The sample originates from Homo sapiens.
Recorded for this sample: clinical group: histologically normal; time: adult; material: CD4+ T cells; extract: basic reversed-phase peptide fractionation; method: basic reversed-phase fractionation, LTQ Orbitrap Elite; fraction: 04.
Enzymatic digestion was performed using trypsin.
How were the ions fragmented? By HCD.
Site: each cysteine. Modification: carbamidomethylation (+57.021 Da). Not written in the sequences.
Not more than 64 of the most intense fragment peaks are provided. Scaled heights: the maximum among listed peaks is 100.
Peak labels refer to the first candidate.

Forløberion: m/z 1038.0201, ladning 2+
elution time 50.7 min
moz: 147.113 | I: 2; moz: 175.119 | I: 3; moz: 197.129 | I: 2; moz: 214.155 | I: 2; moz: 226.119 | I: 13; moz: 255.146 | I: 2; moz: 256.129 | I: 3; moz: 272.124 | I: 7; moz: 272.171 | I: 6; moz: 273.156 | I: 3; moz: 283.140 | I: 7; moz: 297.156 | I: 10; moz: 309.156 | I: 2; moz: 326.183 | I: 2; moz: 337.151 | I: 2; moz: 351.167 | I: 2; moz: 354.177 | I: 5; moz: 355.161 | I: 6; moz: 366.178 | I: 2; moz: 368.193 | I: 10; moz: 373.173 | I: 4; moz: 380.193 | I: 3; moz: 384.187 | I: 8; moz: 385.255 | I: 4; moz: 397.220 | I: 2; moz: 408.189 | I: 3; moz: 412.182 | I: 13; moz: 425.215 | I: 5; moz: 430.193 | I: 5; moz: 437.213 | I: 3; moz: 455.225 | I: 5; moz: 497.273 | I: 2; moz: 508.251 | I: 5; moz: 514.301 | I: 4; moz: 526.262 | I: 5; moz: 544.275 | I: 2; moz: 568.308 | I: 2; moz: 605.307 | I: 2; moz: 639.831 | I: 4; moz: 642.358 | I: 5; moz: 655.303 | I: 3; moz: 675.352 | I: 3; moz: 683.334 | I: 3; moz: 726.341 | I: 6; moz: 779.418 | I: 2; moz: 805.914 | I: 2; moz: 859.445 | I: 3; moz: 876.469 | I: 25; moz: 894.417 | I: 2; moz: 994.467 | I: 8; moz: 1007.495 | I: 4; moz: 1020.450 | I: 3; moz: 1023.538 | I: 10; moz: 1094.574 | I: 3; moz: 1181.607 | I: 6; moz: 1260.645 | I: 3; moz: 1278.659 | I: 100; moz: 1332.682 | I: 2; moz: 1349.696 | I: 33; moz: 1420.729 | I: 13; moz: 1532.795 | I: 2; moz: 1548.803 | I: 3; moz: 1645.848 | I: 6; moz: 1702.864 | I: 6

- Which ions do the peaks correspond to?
  y1 at 175.119, internal PQ at 226.119, y2-NH3 at 255.146, internal TGP at 256.129, b2 at 272.124, y2 at 272.171, internal GPQ at 283.140, internal PQA at 297.156, internal GPQA at 354.177, b3-H2O at 355.161, internal PQAA at 368.193, b3 at 373.173, internal TGPQ at 384.187, y3 at 385.255, b4-H2O at 412.182, b4 at 430.193, y4-NH3 at 497.273, internal HQEL at 508.251, y4 at 514.301, internal PHQEL at 605.307, y11^2 at 639.831, y5 at 642.358, b6 at 655.303, y12^2 at 675.352, b7 at 726.341, y6 at 779.418, y7-NH3 at 859.445, y7 at 876.469, y8 at 1023.538, y9 at 1094.574, y10 at 1181.607, y11-H2O at 1260.645, y11 at 1278.659, y12 at 1349.696, y13 at 1420.729, y14 at 1548.803, y15 at 1645.848, y16 at 1702.864

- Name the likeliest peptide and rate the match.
  (+43.01)-DITGPQAAPSAFPHQELPR [almost certain, 99%]

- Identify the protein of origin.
  Lck-interacting transmembrane adapter 1 (LIME1, Q9H400), residues 109 to 127.

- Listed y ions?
  y1, y2, y3, y4, y5, y6, y7, y8, y9, y10, y11, y12, y13, y14, y15 and y16.

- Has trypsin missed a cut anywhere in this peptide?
  No missed cleavages.

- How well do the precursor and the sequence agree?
  Error +1.2 ppm vs. calculated m/z 1038.0189.